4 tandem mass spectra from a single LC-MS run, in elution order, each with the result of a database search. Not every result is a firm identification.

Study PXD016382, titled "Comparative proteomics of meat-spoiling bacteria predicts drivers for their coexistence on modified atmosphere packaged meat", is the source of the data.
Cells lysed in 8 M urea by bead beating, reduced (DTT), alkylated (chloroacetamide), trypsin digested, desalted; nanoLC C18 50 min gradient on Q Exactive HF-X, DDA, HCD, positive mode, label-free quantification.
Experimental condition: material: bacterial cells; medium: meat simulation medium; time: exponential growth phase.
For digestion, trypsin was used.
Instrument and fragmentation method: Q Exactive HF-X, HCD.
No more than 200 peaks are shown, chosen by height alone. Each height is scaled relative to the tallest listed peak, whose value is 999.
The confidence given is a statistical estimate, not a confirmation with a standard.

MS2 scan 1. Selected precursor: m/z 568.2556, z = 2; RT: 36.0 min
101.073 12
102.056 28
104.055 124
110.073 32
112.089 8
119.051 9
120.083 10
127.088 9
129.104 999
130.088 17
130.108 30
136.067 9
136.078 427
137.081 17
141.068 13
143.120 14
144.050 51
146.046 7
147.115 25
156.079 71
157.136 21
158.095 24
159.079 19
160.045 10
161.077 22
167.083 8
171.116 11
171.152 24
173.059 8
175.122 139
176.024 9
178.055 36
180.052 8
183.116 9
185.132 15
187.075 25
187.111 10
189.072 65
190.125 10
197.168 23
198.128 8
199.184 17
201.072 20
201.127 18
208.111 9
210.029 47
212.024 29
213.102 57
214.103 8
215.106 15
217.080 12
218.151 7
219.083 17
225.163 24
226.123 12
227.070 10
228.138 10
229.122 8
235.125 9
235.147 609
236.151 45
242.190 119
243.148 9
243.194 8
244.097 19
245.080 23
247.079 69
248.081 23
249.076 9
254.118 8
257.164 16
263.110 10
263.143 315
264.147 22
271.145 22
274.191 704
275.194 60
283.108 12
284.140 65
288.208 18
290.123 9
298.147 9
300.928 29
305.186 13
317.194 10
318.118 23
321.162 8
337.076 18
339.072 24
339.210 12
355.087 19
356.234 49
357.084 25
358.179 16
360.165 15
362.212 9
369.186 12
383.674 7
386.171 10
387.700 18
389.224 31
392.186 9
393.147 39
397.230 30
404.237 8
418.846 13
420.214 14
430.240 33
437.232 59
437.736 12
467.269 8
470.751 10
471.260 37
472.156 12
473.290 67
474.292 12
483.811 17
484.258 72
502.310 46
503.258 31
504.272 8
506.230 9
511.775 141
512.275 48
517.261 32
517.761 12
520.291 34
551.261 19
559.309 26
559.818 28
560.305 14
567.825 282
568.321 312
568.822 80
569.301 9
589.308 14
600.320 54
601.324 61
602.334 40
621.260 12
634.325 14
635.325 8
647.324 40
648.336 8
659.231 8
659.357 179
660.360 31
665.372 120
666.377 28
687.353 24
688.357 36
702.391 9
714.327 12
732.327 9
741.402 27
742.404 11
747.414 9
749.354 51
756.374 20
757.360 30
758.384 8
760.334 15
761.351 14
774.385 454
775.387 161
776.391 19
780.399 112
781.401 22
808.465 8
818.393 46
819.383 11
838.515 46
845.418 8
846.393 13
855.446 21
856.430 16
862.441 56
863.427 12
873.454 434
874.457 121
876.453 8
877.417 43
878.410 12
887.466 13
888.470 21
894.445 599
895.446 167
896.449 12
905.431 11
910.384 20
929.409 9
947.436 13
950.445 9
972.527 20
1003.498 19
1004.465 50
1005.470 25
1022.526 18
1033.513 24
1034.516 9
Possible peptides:
- MGEGNYSLAGH (confidence 90%)
Monoisotopic mass: 1134.4764 Da | Precursor error: +17.8 ppm | Matched intensity: 12% | Neutral mass: 1134.497 Da
Assignments: 156.079 is y1, 213.102 is y2, 284.140 is y3, 397.230 is y4, 484.258 is y5, 647.324 is y6, 818.393 is y8, 947.436 is y9, 1004.465 is y10, 189.072 is b2, 318.118 is b3, 472.156 is b5-NH3, 161.077 is a2, 290.123 is a3, 102.056 is Imm-E, 104.055 is Imm-M, 110.073 is Imm-H, 136.078 is Imm-Y, 137.081 is Imm-Y isotope, 214.103 is y2 isotope, 1005.470 is y10 isotope

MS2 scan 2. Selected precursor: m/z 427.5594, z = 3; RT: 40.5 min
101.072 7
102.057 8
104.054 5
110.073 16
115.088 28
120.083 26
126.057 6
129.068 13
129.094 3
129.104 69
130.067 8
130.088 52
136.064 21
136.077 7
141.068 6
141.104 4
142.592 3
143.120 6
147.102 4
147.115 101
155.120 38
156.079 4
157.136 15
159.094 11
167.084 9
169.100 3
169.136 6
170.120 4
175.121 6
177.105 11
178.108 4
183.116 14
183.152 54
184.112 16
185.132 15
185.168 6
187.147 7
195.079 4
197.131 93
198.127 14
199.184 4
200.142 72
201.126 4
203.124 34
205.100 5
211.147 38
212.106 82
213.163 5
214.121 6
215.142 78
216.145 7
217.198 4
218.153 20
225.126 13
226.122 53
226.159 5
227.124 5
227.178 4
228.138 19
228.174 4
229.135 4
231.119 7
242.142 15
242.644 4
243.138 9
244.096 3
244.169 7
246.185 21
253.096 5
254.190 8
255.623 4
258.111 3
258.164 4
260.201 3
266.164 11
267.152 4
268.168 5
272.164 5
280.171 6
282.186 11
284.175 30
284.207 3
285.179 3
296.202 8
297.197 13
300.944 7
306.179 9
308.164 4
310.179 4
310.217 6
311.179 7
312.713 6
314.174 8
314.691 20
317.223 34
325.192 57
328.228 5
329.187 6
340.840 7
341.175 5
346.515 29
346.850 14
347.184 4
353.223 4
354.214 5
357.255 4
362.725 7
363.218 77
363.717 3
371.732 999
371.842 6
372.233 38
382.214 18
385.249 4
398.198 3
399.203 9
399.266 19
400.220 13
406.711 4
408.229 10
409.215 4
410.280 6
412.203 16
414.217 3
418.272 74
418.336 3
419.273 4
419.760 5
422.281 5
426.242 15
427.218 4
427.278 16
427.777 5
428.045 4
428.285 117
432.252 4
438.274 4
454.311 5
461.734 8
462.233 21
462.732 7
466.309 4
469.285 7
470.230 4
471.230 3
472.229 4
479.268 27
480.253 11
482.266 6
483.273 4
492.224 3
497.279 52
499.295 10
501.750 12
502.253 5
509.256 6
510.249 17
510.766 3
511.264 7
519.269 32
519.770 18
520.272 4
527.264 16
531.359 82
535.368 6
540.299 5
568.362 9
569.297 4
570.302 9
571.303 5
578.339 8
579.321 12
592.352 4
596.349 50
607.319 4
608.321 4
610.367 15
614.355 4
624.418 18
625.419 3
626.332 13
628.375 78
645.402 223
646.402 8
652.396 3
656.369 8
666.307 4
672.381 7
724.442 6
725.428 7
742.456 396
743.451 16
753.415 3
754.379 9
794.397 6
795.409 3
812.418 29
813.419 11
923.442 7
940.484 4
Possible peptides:
- ELPQWVQDHK with an M+1 precursor (confidence 90%)
Monoisotopic mass: 1278.6357 Da | Matched intensity: 15% | Source protein: tRNA uridine(34) hydroxylase (ybfQ, A0A1D2JTH6) | Neutral mass: 1279.656 Da (M+1 peak)
Assignments: 147.115 is y1, 284.175 is y2, 142.592 is y2^2, 399.203 is y3, 527.264 is y4, 626.332 is y5, 812.418 is y6, 406.711 is y6^2, 940.484 is y7, 519.269 is y8^2, 346.515 is y8^3, 243.138 is b2, 129.104 is y1-H2O, 130.088 is y1-NH3, 266.164 is y2-H2O, 267.152 is y2-NH3, 509.256 is y4-H2O, 255.623 is y4-NH3^2, 398.198 is y6-NH3^2, 923.442 is y7-NH3, 461.734 is y7-H2O^2, 462.233 is y7-NH3^2, 225.126 is b2-H2O, 102.057 is a1, 215.142 is a2, 101.072 is Imm-Q, 110.073 is Imm-H, 159.094 is Imm-W, 216.145 is a2 isotope, 285.179 is y2 isotope, 346.850 is y8^3 isotope, 347.184 is y8^3 2nd isotope, 462.732 is y7-NH3^2 isotope, 519.770 is y8^2 isotope, 520.272 is y8^2 2nd isotope, 813.419 is y6 isotope

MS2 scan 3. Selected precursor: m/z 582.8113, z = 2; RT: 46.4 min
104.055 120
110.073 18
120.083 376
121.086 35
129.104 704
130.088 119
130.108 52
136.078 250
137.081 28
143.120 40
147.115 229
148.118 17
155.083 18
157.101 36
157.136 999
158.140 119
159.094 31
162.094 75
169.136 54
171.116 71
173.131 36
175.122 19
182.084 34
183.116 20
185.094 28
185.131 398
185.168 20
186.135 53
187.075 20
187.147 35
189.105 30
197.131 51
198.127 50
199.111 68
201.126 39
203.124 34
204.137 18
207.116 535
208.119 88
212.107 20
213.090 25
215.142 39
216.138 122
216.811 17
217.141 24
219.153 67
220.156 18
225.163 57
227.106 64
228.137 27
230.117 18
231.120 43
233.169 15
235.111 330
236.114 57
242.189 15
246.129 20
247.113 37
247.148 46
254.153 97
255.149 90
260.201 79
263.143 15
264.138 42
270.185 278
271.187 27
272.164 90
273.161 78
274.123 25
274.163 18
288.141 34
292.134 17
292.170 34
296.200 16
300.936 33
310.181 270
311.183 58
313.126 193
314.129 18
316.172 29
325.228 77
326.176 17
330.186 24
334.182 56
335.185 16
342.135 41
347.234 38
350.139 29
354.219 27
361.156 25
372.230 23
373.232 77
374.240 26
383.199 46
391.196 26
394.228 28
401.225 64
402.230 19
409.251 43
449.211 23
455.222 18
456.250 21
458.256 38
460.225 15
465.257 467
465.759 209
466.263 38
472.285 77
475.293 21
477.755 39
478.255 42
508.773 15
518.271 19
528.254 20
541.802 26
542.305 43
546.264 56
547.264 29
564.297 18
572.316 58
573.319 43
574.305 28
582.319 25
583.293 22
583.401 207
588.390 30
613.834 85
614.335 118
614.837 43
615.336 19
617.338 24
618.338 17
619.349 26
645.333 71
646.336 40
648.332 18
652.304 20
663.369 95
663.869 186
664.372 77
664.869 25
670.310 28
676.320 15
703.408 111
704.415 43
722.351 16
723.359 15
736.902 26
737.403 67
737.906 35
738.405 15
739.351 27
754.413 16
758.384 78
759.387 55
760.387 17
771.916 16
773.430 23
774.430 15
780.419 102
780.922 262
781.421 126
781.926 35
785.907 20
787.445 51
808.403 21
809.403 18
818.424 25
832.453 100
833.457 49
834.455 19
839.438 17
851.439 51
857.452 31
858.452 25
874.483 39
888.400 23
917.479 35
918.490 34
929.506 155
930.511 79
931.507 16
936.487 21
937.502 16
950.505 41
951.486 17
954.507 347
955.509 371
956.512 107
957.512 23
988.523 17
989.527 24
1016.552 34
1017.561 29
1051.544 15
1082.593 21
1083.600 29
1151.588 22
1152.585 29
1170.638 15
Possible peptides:
- FSPEDLQSIK with an M+1 precursor (confidence 99%)
Monoisotopic mass: 1162.5870 Da | Matched intensity: 30% | Source protein: Na+/H+ antiporter (nhaK, A0A1D2LCE9) | Neutral mass: 1163.608 Da (M+1 peak)
Assignments: 147.115 is y1, 260.201 is y2, 347.234 is y3, 475.293 is y4, 703.408 is y6, 832.453 is y7, 929.506 is y8, 465.257 is y8^2, 508.773 is y9^2, 235.111 is b2, 129.104 is y1-H2O, 130.088 is y1-NH3, 242.189 is y2-H2O, 456.250 is y8-H2O^2, 207.116 is a2, 342.135 is int. PED, 455.222 is int. PEDL, 670.310 is int. PEDLQS, 120.083 is Imm-F, 121.086 is Imm-F isotope, 130.108 is y1-H2O isotope, 148.118 is y1 isotope, 208.119 is a2 isotope, 236.114 is b2 isotope, 465.759 is y8^2 isotope, 466.263 is y8^2 2nd isotope, 704.415 is y6 isotope, 833.457 is y7 isotope, 834.455 is y7 2nd isotope, 930.511 is y8 isotope, 931.507 is y8 2nd isotope

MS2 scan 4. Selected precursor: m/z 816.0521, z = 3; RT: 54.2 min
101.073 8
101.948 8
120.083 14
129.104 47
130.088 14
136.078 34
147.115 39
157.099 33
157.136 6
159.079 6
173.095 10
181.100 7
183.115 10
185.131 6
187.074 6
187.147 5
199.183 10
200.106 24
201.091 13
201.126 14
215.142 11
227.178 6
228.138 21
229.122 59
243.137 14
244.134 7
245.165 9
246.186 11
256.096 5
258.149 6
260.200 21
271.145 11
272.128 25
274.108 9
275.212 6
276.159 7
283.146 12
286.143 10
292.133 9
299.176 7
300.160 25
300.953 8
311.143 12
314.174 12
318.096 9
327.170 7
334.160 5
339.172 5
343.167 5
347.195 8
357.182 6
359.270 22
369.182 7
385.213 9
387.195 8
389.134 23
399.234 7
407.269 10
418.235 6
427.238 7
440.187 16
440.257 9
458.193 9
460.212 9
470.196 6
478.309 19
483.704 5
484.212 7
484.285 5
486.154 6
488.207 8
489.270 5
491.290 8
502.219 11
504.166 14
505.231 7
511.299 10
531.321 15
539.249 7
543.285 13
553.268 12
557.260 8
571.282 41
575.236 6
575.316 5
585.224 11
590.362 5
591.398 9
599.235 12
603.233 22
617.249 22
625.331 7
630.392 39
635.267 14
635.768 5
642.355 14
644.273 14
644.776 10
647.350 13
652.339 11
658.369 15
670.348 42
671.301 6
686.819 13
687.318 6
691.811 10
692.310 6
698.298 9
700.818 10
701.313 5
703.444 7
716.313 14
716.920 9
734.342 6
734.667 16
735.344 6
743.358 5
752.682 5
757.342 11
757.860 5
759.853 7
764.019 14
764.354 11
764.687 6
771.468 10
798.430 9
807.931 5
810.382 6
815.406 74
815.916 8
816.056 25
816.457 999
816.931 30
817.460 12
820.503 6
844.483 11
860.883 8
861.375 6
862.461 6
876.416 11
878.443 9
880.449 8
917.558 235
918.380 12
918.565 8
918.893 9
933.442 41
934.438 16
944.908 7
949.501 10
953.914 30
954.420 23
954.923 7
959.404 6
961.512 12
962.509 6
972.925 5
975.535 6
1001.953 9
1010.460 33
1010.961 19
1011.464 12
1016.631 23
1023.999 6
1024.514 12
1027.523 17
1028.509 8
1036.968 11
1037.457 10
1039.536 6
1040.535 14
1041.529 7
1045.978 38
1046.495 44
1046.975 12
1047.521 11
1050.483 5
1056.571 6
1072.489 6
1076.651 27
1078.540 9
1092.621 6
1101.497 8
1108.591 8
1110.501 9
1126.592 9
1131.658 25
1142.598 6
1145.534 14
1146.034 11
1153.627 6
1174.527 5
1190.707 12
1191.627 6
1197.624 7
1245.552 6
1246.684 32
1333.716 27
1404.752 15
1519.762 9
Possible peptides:
- GVAQALADSDAYSIIGGGDSAAAAEK with a calcium ion in place of two protons (+37.947 Da) (unlocalised) (confidence 40%)
- something else (confidence 60%)
Neutral mass: 2445.134 Da
Assignments: 147.115 is y1, 276.159 is y2, 347.195 is y3, 418.235 is y4, 489.270 is y5, 647.350 is y7, 876.416 is y10, 933.442 is y11, 860.883 is y18^2, 953.914 is y20^2, 1010.460 is y21^2, 1045.978 is y22^2, 1145.534 is y24^2, 764.019 is y24^3, 157.099 is b2, 228.138 is b3, 427.238 is b5, 130.088 is y1-NH3, 258.149 is y2-H2O, 543.285 is y6-NH3, 1028.509 is y12-H2O, 944.908 is y20-H2O^2, 1001.953 is y21-NH3^2, 1036.968 is y22-H2O^2, 1037.457 is y22-NH3^2, 1101.497 is y23-NH3^2, 339.172 is b4-NH3, 129.104 is a2, 810.382 is prec-NH3^3, 816.056 is prec^3, 256.096 is int. ADS-H2O, 271.145 is int. AQA, 272.128 is int. AAE, 274.108 is int. ADS, 299.176 is int. VAQ, 300.160 is int. LAD, 343.167 is int. AAAE, 387.195 is int. LADS, 101.073 is Imm-Q, 136.078 is Imm-Y, 764.354 is y24^3 isotope, 764.687 is y24^3 2nd isotope, 934.438 is y11 isotope, 954.420 is y20^2 isotope, 954.923 is y20^2 2nd isotope, 1010.961 is y21^2 isotope, 1011.464 is y21^2 2nd isotope, 1146.034 is y24^2 isotope